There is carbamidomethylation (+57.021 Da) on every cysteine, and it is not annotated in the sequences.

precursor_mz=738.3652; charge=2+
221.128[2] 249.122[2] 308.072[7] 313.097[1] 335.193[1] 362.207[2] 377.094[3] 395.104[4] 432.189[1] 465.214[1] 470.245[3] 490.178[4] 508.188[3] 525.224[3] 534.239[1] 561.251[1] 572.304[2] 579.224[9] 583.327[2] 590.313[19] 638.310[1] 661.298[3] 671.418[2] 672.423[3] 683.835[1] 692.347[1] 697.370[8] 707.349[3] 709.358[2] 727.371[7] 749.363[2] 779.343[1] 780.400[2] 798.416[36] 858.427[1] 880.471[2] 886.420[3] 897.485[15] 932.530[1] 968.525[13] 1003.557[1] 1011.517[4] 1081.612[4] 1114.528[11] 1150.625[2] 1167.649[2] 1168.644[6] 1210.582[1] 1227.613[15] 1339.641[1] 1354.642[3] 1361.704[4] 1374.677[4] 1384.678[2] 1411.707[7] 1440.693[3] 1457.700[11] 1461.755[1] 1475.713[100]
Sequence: M(+15.99)CSLAVTNLGTHR
How sure: highly likely, 90%
Modified residues: oxidation on M1
Molecular formula: C59H102N20O20S2
Precursor error: +9.3 ppm
Backbone bonds with an ion: 8 of 12
Protein's organism: Mus musculus
Measured neutral mass: 1474.716 Da
Order not fixed by the main ion series: M1-C2, G10-R13
Fragment ions: y4 470.245, y5 583.327, y6 697.370, y7 798.416, y8 897.485, y9 968.525, y10 1081.612, y11 1168.644, b2 308.072, b3 395.104, b4 508.188, b5 579.224, b7 779.343, y7-H2O 780.400, y8-NH3 880.471, y11-H2O 1150.625, b3-H2O 377.094, b4-H2O 490.178, precursor 1475.713, internal-CSLA 432.189

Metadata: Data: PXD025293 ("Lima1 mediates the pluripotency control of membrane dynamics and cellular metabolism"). The biological source of the sample is Mus musculus. Experimental condition: treatment: proximity-dependent biotinylation of Lima1 interactors; extract: anti-biotin antibody enrichment of biotinylated peptides. Enzyme: trypsin. Instrument | timsTOF Pro. Peaks come from MaxQuant's processed lists, in which most multiply charged fragments are given as 1+.